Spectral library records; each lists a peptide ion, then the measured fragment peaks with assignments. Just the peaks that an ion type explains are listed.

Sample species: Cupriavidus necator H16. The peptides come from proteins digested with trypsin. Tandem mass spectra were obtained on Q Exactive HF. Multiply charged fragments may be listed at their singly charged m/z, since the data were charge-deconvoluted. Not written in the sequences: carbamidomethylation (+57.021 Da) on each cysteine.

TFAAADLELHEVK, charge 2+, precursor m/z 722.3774
102.0556  2.9% <imm. E>
110.0716  13.3% <imm. H>
115.0871  7.6% <internal AA-CO>
120.0812  35.4% <imm. F>
129.1027  10.2% <y1-H2O>
130.0868  7.8% <y1-NH3>
143.0817  9.6% <internal AA>
147.1131  13.9% <y1>
191.1183  3.0% <internal FA-CO>
201.1228  1.9% <internal DL-CO>
214.1205  2.7% <internal AAA>
215.1399  5.4% <internal LE-CO>
219.1129  4.5% <internal FA>
221.1286  100.0% <a2>
229.1202  2.3% <internal DL>
243.1352  3.6% <internal LE>
246.1814  6.0% <y2>
249.1235  53.7% <b2>
267.1097  8.3% <internal HE>
290.1518  3.6% <internal FAA>
302.1519  4.2% <b3-H2O>
320.1608  30.0% <b3>
357.2130  4.2% <y3-H2O>
375.2211  2.8% <y3>
380.1953  3.5% <internal ELH>
391.1985  5.0% <b4>
512.2848  10.1% <y4>
625.3670  4.6% <y5>
754.4126  4.8% <y6>
867.4941  5.7% <y7>
982.5164  6.2% <y8>
1053.5541  7.7% <y9>
1124.5872  11.5% <y10>
1195.6260  18.0% <y11>
Conf.: 0.99

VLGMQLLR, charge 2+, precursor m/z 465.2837
101.0717  8.8% <imm. Q>
171.1130  6.5% <internal LG>
175.1188  43.5% <y1>
185.1650  100.0% <a2>
189.0695  4.8% <internal GM>
213.1602  26.2% <b2>
270.1818  8.2% <b3>
288.2021  9.4% <y2>
317.1275  9.7% <internal GMQ>
401.2899  6.9% <y3>
529.3434  13.6% <y4>
660.3882  6.9% <y5>
717.4075  88.6% <y6>
830.4890  14.1% <y7>
Conf.: 0.99